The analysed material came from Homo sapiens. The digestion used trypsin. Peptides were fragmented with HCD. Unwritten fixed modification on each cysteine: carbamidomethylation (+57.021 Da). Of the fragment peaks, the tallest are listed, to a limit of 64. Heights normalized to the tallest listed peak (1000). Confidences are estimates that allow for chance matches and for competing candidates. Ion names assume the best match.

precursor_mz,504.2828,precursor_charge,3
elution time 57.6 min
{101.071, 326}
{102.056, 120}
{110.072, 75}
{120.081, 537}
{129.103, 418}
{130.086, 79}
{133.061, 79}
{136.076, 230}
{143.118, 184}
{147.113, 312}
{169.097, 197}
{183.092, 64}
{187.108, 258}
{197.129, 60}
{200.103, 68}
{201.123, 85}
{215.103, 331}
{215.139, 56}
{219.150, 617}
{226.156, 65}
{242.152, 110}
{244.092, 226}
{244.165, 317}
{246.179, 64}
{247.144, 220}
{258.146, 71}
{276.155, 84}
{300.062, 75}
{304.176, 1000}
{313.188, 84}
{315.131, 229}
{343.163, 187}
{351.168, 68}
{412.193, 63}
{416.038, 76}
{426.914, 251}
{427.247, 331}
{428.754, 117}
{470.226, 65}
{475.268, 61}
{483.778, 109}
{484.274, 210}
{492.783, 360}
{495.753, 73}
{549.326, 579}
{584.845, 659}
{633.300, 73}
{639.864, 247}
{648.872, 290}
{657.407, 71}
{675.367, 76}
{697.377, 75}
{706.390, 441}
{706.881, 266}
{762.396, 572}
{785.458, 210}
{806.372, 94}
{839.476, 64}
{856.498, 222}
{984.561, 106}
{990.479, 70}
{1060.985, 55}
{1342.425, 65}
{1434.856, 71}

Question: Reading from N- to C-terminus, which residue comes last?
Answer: Lysine, symbol K.

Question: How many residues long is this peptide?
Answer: It has 14 residues.

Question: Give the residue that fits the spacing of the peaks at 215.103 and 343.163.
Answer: Observed difference: 128.060. Matching residue: glutamine (Q). Residue mass: 128.059.

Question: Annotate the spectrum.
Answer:
m/z 101.071: immonium Q
m/z 129.103: y1-H2O
m/z 130.086: y1-NH3
m/z 147.113: y1
m/z 187.108: a2
m/z 200.103: internal-QA
m/z 215.103: b2
m/z 226.156: y2-H2O
m/z 242.152: internal-IQ
m/z 244.092: internal-DQ
m/z 244.165: y2
m/z 313.188: y3-H2O
m/z 315.131: internal-DQA
m/z 343.163: b3
m/z 428.754: y8++
m/z 483.778: y9-H2O++
m/z 484.274: y9-NH3++
m/z 492.783: y9++
m/z 549.326: y10++
m/z 584.845: y11++
m/z 639.864: y12-H2O++
m/z 648.872: y12++
m/z 657.407: y6
m/z 697.377: y13-H2O++
m/z 706.390: y13++
m/z 785.458: y7
m/z 839.476: y8-NH3
m/z 856.498: y8
m/z 984.561: y9

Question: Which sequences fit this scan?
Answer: VDQAIQAQVRASPK
P(correct): 0.99